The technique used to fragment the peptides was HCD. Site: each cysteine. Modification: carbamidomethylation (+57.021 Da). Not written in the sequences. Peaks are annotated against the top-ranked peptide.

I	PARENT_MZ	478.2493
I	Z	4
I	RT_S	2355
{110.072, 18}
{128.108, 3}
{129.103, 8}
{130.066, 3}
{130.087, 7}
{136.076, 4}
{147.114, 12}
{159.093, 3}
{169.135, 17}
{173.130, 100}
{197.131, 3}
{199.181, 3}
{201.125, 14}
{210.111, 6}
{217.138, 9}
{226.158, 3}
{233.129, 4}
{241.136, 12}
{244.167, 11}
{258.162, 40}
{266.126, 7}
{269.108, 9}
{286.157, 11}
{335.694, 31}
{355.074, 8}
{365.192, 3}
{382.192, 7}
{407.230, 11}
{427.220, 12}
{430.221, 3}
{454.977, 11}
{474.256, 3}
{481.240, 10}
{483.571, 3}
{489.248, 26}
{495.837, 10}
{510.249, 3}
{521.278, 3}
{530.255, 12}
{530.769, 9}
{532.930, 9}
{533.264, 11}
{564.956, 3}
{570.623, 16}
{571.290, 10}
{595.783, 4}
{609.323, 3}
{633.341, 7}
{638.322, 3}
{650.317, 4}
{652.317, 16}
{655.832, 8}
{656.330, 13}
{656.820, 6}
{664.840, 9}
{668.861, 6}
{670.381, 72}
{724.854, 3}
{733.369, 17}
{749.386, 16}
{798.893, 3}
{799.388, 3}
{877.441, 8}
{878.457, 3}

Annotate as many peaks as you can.
y1 +K: 147.114
y3 +PY: 407.230
y4 +N: 521.278
y5 +E: 650.317
y6 +V: 749.386
y7 +Q: 877.441
y11^2: 664.840
y12^2 +H: 733.369
y12^3: 489.248
y13^2 +M: 798.893
y13^3: 532.930
y14^3 +L: 570.623
b2 +SL: 201.125
y1-H2O: 129.103
y1-NH3: 130.087
y7-H2O^2: 430.221
y11-H2O^2: 655.832
y11-NH3^2: 656.330
y12-NH3^2: 724.854
b8-H2O: 878.457
a2: 173.130
internal HQ: 266.126
internal MH: 269.108
internal LMH: 382.192
Imm-H: 110.072
Imm-Y: 136.076
y13^3 isotope: 533.264
y13^2 isotope: 799.388

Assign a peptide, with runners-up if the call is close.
{"SLLMHQVSHQVENPYK": "98%"}